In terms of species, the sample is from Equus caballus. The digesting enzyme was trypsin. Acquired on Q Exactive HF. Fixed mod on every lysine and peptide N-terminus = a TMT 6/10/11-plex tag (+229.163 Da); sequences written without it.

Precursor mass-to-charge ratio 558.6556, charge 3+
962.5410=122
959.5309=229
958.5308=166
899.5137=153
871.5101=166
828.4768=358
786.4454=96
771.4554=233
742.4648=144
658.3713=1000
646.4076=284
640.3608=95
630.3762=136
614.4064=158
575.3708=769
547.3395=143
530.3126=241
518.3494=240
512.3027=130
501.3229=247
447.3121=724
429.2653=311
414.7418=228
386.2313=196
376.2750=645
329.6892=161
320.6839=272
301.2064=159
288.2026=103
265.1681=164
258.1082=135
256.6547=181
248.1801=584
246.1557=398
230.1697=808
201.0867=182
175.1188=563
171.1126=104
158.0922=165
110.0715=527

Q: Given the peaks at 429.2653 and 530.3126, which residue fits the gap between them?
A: The difference is 101.0473, which corresponds to threonine (T), residue mass 101.0477.

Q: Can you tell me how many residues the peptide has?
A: 13 residues.

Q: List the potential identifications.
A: AQTQLGAEAGAAK (99%)

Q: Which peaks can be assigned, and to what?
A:
int LG: 171.11
int AE: 201.09
whole tag: 230.17
int GAE: 258.11
b1: 301.21
y1: 376.28
y7-H2O++: 414.74
b2: 429.27
y2: 447.31
y3-NH3: 501.32
b3-H2O: 512.30
y3: 518.35
b3: 530.31
y4: 575.37
a4: 630.38
b4-H2O: 640.36
y5: 646.41
b4: 658.37
b5: 771.46
b6: 828.48
b7: 899.51

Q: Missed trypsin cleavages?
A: No.

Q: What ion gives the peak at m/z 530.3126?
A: At m/z 530.3126 the ion is b3, which denotes the first 3 residues (AQT), charge 1+.

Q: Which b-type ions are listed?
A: b1, b2, b3, b4, b5, b6 and b7.